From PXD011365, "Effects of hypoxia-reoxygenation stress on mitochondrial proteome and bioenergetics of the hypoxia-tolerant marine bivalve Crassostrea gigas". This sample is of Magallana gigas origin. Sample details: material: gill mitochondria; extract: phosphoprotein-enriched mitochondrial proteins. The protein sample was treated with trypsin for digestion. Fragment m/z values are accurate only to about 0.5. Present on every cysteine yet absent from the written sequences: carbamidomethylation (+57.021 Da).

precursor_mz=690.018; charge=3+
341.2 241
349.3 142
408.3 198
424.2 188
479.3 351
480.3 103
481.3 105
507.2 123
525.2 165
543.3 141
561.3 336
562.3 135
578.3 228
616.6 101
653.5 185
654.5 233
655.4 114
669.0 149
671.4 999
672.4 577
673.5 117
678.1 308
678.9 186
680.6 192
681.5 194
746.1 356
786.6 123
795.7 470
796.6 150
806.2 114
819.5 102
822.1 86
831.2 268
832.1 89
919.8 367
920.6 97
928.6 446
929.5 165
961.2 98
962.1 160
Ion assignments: y3 = 408.3, y4 = 479.3, y4 iso1 = 480.3, y5 = 578.3, b13-H2O++ = 616.6, b14-H2O++ = 680.6, b15++ = 746.1, b16-H2O++ = 786.6, b16++ = 795.7, y15++ = 806.2, y7 = 819.5, b17-H2O++ = 822.1, b17++ = 831.2, y18++ = 928.6
What it could be:
1. VISSATSCALATSQLVACTK: good, 90%
PTMs: only the fixed ones | Formula: C85H150N24O31S2 | Intensity explained: 35% | Bond coverage: 6 of 19 | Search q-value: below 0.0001 | Neutral mass: 2067.032 Da | Order not fixed by the main ion series: V1-I2, S3-A5, T6-S13, Q14-L15, C18-K20